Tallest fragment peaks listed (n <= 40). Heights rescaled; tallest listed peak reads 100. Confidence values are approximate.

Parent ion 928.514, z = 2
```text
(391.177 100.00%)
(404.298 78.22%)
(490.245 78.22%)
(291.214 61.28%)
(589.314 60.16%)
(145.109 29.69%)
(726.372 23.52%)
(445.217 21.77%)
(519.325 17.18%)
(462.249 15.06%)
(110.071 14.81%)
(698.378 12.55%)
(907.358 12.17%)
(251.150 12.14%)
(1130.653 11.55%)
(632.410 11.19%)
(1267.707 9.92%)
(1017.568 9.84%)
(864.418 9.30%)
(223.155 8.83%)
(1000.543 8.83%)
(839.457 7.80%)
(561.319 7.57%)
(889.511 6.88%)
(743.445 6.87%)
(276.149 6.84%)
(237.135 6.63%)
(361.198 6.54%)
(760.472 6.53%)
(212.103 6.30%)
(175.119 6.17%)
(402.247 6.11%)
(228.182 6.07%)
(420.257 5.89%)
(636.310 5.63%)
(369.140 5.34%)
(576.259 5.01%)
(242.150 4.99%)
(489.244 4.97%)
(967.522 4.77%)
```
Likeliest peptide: [iTRAQ4plex]-MDVVHLQEQLDLK[iTRAQ4plex]
Confidence in the match: secure
Other candidates: none
Chemical formula: C76[13C]6H138N20[15N]2O24S
Calculated monoisotopic mass: 1855.0117 Da
Intensity explained: 86%
Cleavages seen: 12 of 12
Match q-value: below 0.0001
Source protein: Axonemal dynein light intermediate polypeptide 1 (Dnali1, Q8BVN8)
Location: 97-109
Observed mass: 1855.013 Da
Residues whose order the peaks leave open: none
Ions assigned: 391.177 = b2, 404.298 = y2, 490.245 = b3, 291.214 = y1, 589.314 = b4, 145.109 = whole tag, 726.372 = b5, 519.325 = y3, 462.249 = a3, 110.071 = immonium H, 698.378 = a5, 251.150 = HL internal, 1130.653 = y8, 632.410 = y4, 1267.707 = y9, 1017.568 = y7, 223.155 = HL-CO internal, 1000.543 = y7-NH3, 839.457 = b6, 561.319 = a4, 889.511 = y6, 743.445 = y5-NH3, 276.149 = b1, 237.135 = VH internal, 760.472 = y5, 242.150 = LQ internal, 967.522 = b7

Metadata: Sample species: Mus musculus. Cmtm4 knockout mice made by CRISPR-Cas9 show male infertility. Sperm proteins from pooled knockout and wild-type mice were compared by iTRAQ-labelled quantitative proteomics. Experimental condition: material: sperm; itraq mix: Cmtm4 knockout and wild type. Cleavage enzyme: trypsin. Which instrument? Q Exactive.